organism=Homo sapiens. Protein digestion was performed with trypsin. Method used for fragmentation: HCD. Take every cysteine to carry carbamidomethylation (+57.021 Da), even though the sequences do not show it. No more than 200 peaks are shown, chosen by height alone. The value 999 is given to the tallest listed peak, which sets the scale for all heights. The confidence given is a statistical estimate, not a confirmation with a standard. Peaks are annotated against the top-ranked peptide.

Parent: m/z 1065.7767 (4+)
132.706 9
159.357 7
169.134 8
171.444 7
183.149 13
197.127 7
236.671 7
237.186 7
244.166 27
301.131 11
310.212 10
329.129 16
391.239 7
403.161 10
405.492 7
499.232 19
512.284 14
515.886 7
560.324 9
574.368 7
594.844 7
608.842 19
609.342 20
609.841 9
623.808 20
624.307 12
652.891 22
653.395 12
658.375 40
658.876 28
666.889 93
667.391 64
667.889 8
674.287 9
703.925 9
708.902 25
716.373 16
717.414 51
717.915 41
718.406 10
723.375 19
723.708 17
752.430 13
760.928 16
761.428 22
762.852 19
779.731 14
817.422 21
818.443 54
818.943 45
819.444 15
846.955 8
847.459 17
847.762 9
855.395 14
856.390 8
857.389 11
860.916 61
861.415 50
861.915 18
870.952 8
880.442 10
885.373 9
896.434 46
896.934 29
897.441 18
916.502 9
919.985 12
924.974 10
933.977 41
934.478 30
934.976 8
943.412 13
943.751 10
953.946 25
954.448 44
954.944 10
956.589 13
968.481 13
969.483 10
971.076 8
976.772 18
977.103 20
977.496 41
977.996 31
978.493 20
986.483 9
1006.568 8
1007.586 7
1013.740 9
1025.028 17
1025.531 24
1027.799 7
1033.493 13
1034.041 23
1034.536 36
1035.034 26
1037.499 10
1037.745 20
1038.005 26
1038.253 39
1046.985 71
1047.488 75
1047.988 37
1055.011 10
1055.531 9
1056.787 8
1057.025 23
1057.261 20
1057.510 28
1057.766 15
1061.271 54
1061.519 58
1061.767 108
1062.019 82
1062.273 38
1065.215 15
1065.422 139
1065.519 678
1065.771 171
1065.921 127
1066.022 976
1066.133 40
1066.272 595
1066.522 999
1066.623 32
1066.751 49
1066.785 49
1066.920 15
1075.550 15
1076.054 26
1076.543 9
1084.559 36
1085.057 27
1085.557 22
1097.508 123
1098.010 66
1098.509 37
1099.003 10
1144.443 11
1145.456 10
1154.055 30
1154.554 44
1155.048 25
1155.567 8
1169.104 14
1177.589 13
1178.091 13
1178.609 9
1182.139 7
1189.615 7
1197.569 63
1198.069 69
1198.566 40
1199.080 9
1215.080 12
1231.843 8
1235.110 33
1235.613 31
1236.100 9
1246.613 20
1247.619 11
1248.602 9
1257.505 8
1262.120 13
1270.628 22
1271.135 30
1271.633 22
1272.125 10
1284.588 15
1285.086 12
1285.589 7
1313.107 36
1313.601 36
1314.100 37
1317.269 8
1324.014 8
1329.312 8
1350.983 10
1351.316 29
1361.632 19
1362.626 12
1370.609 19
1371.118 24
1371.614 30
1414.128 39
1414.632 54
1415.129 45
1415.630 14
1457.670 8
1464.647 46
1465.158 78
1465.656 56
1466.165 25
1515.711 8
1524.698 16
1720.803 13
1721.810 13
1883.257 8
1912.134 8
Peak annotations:
- y4, 512.28
- y6, 716.37
- y7, 817.42
- y12, 1246.61
- y12^2, 623.81
- y13, 1361.63
- y14, 1524.70
- y14^2, 762.85
- y16, 1720.80
- y16^2, 860.92
- y17^2, 896.43
- y18^2, 953.95
- y19^2, 1046.99
- y20^2, 1097.51
- y21^2, 1154.06
- y22^2, 1197.57
- b18^2, 933.98
- b19^2, 977.50
- b20^2, 1034.04
- b21^2, 1084.56
- b22^2, 1177.59
- b23^2, 1235.11
- b24^2, 1270.63
- b18-18^2, 924.97
- b19-18^2, 968.48
- b20-18^2, 1025.03
- b20-17^2, 1025.53
- b21-18^2, 1075.55
- b21-17^2, 1076.05
- b24-17^2, 1262.12
- prec-18^4, 1061.27
- prec-17^4, 1061.52
- prec^4, 1065.77
- internal-PV-28, 169.13
- internal-PV, 197.13
- internal-PVI, 310.21
- internal-TWD, 403.16
- y12^2 13C, 624.31
- y16^2 13C, 861.42
- y16^2 13C2, 861.92
- y17^2 13C, 896.93
- y17^2 13C2, 897.44
- b18^2 13C, 934.48
- b18^2 13C2, 934.98
- y18^2 13C, 954.45
- y18^2 13C2, 954.94
- b19^2 13C, 978.00
- b19^2 13C2, 978.49
- b20^2 13C, 1034.54
- b20^2 13C2, 1035.03
- y19^2 13C, 1047.49
- y19^2 13C2, 1047.99
- prec-17^4 13C, 1061.77
- prec-17^4 13C2, 1062.02
- prec-17^4 13C3, 1062.27
- b21^2 13C, 1085.06
- b21^2 13C2, 1085.56
- y20^2 13C, 1098.01
- y20^2 13C2, 1098.51
- y20^2 13C3, 1099.00
- y21^2 13C, 1154.55
- y21^2 13C2, 1155.05
- b22^2 13C, 1178.09
- y22^2 13C, 1198.07
- y22^2 13C2, 1198.57
- b23^2 13C, 1235.61
- y12 13C, 1247.62
- b24^2 13C, 1271.14
- b24^2 13C2, 1271.63
- b24^2 13C3, 1272.13
- y13 13C, 1362.63
- y16 13C, 1721.81
Top candidate: (carb)-IPGPPGKPVIYNVTSDGMSLTWDAPVYDGGSEVTGFHVEK, probability 0.90
Mass error: +6.0 ppm
Organism: Homo sapiens
Order not shown by the fragments: I1-M18, P25-V26, G29-V33, G35-F36, H37-K40